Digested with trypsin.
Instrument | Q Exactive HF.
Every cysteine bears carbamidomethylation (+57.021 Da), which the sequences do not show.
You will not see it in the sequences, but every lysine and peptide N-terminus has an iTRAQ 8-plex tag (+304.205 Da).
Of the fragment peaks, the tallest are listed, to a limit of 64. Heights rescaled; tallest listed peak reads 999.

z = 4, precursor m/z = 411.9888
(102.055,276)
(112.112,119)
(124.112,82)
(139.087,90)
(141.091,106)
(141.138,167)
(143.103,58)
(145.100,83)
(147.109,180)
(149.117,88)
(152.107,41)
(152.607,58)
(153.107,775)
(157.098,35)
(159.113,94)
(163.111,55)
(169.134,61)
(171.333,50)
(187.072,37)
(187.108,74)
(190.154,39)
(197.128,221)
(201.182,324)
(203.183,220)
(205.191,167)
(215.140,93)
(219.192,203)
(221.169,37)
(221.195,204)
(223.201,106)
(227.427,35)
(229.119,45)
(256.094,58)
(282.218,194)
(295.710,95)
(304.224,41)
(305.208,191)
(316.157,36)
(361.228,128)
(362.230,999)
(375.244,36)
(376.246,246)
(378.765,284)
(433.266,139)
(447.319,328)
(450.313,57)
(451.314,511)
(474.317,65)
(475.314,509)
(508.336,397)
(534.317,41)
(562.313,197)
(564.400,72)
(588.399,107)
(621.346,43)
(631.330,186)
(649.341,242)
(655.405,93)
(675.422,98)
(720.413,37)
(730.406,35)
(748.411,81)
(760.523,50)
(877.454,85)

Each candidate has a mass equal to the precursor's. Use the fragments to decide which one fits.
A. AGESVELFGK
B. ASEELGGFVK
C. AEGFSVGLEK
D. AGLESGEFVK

Answer: A

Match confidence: very high, 99%
Ions assigned: immonium E = 102.055; b(1) = 376.246; b(2) = 433.266; y(1) = 451.314; y(2) = 508.336; a(3) = 534.317; b(3) = 562.313; a(4) = 621.346; b(4)-H2O = 631.330; b(4) = 649.341; y(3) = 655.405; a(5) = 720.413; b(5)-H2O = 730.406; b(5) = 748.411; b(6) = 877.454